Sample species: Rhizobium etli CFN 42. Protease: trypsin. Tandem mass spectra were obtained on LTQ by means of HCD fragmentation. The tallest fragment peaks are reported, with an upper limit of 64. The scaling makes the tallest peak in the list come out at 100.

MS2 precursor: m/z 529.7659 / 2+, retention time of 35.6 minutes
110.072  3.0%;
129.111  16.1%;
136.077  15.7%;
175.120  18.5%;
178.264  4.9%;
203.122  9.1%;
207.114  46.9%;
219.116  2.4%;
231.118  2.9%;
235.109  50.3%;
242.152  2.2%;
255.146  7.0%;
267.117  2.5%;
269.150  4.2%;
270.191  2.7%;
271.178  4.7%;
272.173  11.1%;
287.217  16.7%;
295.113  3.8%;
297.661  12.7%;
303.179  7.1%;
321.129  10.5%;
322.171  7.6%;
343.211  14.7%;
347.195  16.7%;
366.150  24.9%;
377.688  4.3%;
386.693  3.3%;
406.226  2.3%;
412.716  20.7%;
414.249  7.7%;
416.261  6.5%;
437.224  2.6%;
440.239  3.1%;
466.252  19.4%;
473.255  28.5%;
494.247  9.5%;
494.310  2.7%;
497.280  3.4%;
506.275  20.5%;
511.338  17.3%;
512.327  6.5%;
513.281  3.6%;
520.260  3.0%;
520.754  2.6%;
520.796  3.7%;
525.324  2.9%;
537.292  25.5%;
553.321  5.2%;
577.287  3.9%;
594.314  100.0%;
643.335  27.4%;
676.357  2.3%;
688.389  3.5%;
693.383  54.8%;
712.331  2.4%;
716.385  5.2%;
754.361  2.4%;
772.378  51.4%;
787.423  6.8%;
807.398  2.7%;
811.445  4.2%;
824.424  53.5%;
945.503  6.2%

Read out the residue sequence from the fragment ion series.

With a charge of 2+, the precursor at m/z 529.7659 amounts to 1057.517 Da as a neutral molecule.

y ions, from the C-terminus, starting at water plus a proton (19.018):
y1 175.120: +156.102 = R
y2 303.179: +128.059 = Q
y3 440.239: +137.060 = H
y4 537.292: +97.053 = P
y5 594.314: +57.022 = G
y6 693.383: +99.069 = V
y7 824.424: +131.041 = M
Delta mass, final y ion to intact peptide (MH+): 234.10 = a gap, perhaps A + Y, or F + S, or H + P

For the b series, read from the N-terminus and start from a proton (1.007):
b2 235.109: +234.102 = a gap, perhaps A + Y, or F + S, or H + P
b3 366.150: +131.041 = M

Putting the steps together: [234.102 Da]MVGPHQR. This is not a full sequence.

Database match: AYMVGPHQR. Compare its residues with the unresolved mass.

- AY: calculated 234.100, observed 234.102
Peptide mass: 1057.513 Da (calculated).

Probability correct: 0.99
Annotation: imm(H) (110.07) | imm(Y) (136.08) | y1 (175.12) | internal-MV-CO (203.12) | a2 (207.11) | internal-MV (231.12) | b2 (235.11) | internal-YM-CO (267.12) | y4^2 (269.15) | internal-YM (295.11) | y5^2 (297.66) | y2 (303.18) | y6^2 (347.20) | b3 (366.15) | y7^2 (412.72) | y3 (440.24) | y8^2 (494.25) | y4-NH3 (520.26) | y4 (537.29) | y5-NH3 (577.29) | y5 (594.31) | y6-NH3 (676.36) | y6 (693.38) | y7-NH3 (807.40) | y7 (824.42)